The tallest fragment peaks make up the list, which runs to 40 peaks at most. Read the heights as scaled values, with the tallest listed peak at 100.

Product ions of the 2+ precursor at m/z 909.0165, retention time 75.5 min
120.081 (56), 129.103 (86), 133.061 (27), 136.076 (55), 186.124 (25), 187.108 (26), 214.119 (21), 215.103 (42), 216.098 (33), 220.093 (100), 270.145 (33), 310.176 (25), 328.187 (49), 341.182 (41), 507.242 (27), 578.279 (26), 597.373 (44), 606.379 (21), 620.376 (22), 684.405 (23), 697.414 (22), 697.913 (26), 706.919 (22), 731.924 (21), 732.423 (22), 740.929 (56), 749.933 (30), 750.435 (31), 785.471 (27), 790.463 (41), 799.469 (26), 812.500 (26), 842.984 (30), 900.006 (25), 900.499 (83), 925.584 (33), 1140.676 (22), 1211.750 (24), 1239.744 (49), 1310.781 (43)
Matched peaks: 133.061 y1; 220.093 y2; 507.242 y5; 578.279 y6; 215.103 b2; 328.187 b3; 597.373 b5; 684.405 b6; 812.500 b7; 925.584 b8; 1140.676 b10; 1239.744 b11; 620.376 b11(2+); 1310.781 b12; 749.933 b14(2+); 799.469 b15(2+); 842.984 b16(2+); 310.176 b3-H2O; 697.414 b13-H2O(2+); 740.929 b14-H2O(2+); 790.463 b15-H2O(2+); 187.108 a2; 1211.750 a11; 900.006 p-H2O(2+); 900.499 p-NH3(2+); 186.124 internal NV-CO; 214.119 internal NV; 216.098 internal TN; 697.913 b13-H2O(2+) 13C; 750.435 b14(2+) 13C
Suggested sequence: (+42.01)-ATLLRSKLTNVATSVSN (0.99)
Calculated mass: 1816.0054 Da
Cleavages seen: 12 of 16
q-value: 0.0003
Source protein: Vesicular inhibitory amino acid transporter (Slc32a1, O35633)
Protein positions: 2-18
Taxon: Mus musculus

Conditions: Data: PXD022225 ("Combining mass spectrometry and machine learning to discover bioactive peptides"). The sample was obtained from Mus musculus. Peptidome map of seven metabolically active mouse tissues (liver, muscle, ileum, brain, pancreas, epididymal and subcutaneous fat) from four diabetes-research mouse groups: leptin receptor-deficient db/db versus db/+ on C57BL/KS, and C57BL/6J on low-fat versus high-fat diet, with 12 animals per group. The data were used to train a machine learning model that ranks candidate bioactive peptides, some of which were then tested for function. Sample details: material: brain; strain: C57BL/KS; genotype: Lepr db/+; health: lean control; time: age 15 weeks. The workflow contained no protease digestion step. Fragmentation technique: HCD.